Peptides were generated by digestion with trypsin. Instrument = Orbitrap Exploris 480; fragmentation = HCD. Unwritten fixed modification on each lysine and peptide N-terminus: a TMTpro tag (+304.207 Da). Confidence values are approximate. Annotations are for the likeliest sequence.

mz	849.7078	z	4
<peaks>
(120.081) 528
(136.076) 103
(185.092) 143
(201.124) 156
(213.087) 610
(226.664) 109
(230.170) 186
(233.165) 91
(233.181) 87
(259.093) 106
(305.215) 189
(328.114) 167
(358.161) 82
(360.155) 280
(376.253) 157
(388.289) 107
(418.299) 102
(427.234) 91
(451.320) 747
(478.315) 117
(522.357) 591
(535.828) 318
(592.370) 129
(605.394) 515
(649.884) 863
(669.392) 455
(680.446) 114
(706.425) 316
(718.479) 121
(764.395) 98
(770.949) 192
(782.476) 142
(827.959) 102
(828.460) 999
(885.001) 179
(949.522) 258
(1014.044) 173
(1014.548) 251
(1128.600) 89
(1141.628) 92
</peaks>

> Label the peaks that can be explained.
451.320 = y1, 522.357 = y2, 669.392 = y3, 782.476 = y4, 1141.628 = y7, 376.253 = b1, 478.315 = b3(2+), 535.828 = b4(2+), 592.370 = b5(2+), 649.884 = b6(2+), 706.425 = b7(2+), 770.949 = b8(2+), 828.460 = b9(2+), 885.001 = b10(2+), 949.522 = b11(2+), 1014.044 = b12(2+), 605.394 = y3-CH4SO, 718.479 = y4-CH4SO, 185.092 = internal DP-CO, 213.087 = internal DP, 259.093 = internal EE, 328.114 = internal DPD, 358.161 = internal DIE, 360.155 = internal PDF, 120.081 = F immonium, 305.215 = intact tag, 1014.548 = b12(2+) M+1

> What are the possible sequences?
AFKDIDIEDLEELDPDFIM(+15.99)AK (99%)

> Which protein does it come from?
Eukaryotic translation initiation factor 3 subunit A (EIF3A, Q14152), residues 652 to 672.